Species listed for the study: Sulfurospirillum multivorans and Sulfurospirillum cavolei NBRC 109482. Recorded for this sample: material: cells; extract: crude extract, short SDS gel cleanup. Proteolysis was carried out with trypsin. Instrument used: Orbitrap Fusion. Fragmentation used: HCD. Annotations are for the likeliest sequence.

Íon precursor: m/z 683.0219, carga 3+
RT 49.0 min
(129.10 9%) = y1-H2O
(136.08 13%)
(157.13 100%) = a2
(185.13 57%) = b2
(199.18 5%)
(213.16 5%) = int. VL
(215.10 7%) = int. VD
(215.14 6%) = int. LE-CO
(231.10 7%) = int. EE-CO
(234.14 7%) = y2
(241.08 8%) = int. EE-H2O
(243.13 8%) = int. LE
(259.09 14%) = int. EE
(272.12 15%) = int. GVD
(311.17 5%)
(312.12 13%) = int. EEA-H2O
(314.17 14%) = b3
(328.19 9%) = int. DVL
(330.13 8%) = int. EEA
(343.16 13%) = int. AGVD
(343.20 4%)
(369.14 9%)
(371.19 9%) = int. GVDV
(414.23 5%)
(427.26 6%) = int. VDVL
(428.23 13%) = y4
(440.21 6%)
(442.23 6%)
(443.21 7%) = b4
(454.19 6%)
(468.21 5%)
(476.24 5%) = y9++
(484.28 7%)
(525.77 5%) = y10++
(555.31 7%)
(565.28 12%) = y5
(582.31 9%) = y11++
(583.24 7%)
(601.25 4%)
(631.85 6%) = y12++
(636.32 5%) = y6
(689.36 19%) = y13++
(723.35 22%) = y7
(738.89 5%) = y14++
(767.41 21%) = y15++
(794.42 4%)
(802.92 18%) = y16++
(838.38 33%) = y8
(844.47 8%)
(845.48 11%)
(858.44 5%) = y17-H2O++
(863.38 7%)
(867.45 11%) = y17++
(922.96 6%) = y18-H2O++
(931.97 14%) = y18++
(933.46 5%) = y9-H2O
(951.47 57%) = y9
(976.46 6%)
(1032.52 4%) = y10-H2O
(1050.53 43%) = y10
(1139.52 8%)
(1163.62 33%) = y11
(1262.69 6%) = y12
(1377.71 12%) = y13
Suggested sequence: ALEEAGVDVLVLDSAHGHSK
Chance of being right: 0.99
Molecular formula: C88H143N25O31
Calculated monoisotopic mass: 2046.0382 Da
Error: +2.8 ppm
Share of listed intensity explained: 84%
Cleavages seen: 16 of 19
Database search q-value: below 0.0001
Protein match: Inosine-5'-monophosphate dehydrogenase (guaB, A0AA86DYY9)
Protein positions: 232-251
Neutral mass: 2046.044 Da
Order not shown by the fragments: A1-L2, G17-H18, S19-K20